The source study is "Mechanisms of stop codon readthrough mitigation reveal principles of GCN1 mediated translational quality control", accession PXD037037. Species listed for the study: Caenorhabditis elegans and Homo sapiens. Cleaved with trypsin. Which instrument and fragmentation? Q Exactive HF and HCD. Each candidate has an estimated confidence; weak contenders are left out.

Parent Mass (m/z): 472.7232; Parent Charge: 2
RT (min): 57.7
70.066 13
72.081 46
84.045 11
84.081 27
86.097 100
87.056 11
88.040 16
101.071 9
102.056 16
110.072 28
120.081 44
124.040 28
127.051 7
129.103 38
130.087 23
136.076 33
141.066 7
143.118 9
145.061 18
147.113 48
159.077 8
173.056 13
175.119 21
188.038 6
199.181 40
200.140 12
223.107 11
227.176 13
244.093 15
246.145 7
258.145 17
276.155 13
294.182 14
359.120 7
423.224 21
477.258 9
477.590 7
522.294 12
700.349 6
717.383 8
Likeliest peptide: DGSYVFEK
How sure: 99%
Mods: none
Monoisotopic mass: 943.4287 Da
Precursor mass error: +3.3 ppm
Backbone bonds with an ion: 5 of 7
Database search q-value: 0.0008
Protein's organism: Caenorhabditis elegans
Order taken from the database: D1-G2, S3-Y4
Labelled peaks:
70.066 13 <?>
72.081 46 <immonium V>
84.045 11 <immonium E-H2O>
84.081 27 <immonium K-NH3>
86.097 100 <?>
87.056 11 <?>
88.040 16 <a1>
101.071 9 <?>
102.056 16 <immonium E>
110.072 28 <?>
120.081 44 <immonium F>
124.040 28 <?>
127.051 7 <?>
129.103 38 <y1-H2O>
130.087 23 <y1-NH3>
136.076 33 <immonium Y>
141.066 7 <?>
143.118 9 <?>
145.061 18 <a2>
147.113 48 <y1>
159.077 8 <?>
173.056 13 <b2>
175.119 21 <?>
188.038 6 <?>
199.181 40 <?>
200.140 12 <?>
223.107 11 <?>
227.176 13 <?>
244.093 15 <?>
246.145 7 <?>
258.145 17 <y2-H2O>
276.155 13 <y2>
294.182 14 <?>
359.120 7 <?>
423.224 21 <y3>
477.258 9 <?>
477.590 7 <?>
522.294 12 <y4>
700.349 6 <?>
717.383 8 <?>